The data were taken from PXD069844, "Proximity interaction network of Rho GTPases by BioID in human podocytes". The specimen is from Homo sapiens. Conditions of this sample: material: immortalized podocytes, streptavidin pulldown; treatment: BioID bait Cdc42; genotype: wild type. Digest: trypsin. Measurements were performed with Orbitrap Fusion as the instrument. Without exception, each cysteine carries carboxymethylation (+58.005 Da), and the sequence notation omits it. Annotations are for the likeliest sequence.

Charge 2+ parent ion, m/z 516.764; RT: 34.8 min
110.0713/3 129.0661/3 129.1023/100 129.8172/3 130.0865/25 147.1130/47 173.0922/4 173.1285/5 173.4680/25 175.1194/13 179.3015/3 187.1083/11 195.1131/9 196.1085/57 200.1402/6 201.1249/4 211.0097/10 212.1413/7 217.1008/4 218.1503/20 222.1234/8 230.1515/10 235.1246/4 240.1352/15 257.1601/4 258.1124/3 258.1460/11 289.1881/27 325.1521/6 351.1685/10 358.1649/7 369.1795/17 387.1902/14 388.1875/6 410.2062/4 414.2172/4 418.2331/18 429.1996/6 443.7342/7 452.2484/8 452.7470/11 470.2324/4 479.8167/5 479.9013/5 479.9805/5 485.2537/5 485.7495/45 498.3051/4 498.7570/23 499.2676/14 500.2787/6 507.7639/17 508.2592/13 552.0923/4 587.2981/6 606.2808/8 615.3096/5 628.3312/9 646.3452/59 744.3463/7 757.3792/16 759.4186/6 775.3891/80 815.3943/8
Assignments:
y1: 147.1130
y2: 218.1503
y3: 289.1881
y4: 418.2331
y6: 646.3452
y7: 775.3891
y8²⁺: 452.2484
b2: 258.1460
b3: 387.1902
b5: 615.3096
b6: 744.3463
b7: 815.3943
y1-H2O: 129.1023
y1-NH3: 130.0865
y2-H2O: 200.1402
y2-NH3: 201.1249
y5-NH3: 500.2787
y6-H2O: 628.3312
y7-H2O: 757.3792
y8-NH3²⁺: 443.7342
b2-H2O: 240.1352
b3-H2O: 369.1795
a2: 230.1515
prec-H2O²⁺: 507.7639
prec-NH3²⁺: 508.2592
EEV internal: 358.1649
EVEA internal: 429.1996
Candidate: (+27.99)-TKEEVEAAK
Chance of being right: 90%
Molecular formula: C43H73N11O18
Calculated monoisotopic mass: 1031.5135 Da
Backbone bonds with an ion: 7 of 8
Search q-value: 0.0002
Source protein: UBX domain-containing protein 4 (UBXN4, Q92575)
Protein positions: 286-294
Protein's organism: Homo sapiens
Residues whose order the peaks leave open: E4-V5